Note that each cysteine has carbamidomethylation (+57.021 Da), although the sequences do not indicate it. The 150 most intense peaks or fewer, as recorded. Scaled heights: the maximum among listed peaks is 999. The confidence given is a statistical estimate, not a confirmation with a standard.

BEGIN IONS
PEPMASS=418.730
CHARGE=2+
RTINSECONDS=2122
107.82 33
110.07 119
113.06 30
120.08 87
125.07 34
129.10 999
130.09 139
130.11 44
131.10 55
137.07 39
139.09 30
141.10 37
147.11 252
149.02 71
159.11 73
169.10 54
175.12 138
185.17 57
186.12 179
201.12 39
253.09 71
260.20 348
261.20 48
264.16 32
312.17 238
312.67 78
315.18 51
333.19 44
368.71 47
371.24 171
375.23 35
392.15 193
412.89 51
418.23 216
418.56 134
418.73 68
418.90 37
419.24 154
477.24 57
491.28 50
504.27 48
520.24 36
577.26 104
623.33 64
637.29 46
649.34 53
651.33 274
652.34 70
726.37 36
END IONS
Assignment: GKFEDIK
Estimated probability: 99%
Alternatives: none close
Modified residues: none | Elemental formula: C38H61N9O12 | Calculated mass: 835.4440 Da | Intensity explained: 56% | Bond coverage: 5 of 6 | Source protein: 2-oxoglutarate dehydrogenase, mitochondrial (LOC112275989, A0A2K1IIE6) | Position in protein: 999-1005 | Species: Physcomitrium patens | Measured neutral mass: 835.445 Da
Peak identities:
mz,ion
120.08,F immonium
129.10,y1-18
130.09,y1-17
130.11,y1-18+i
147.11,y1
169.10,b2-17
186.12,b2
260.20,y2
261.20,y2+i
315.18,b3-18
333.19,b3
375.23,y3
392.15,FED internal
504.27,y4
520.24,KFED internal
577.26,b5
651.33,y5
652.34,y5+i

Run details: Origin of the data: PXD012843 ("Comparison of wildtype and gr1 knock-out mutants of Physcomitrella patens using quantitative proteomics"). This sample is of Physcomitrium patens origin. The digest was prepared with trypsin. Fragmentation: HCD; instrument: Q Exactive.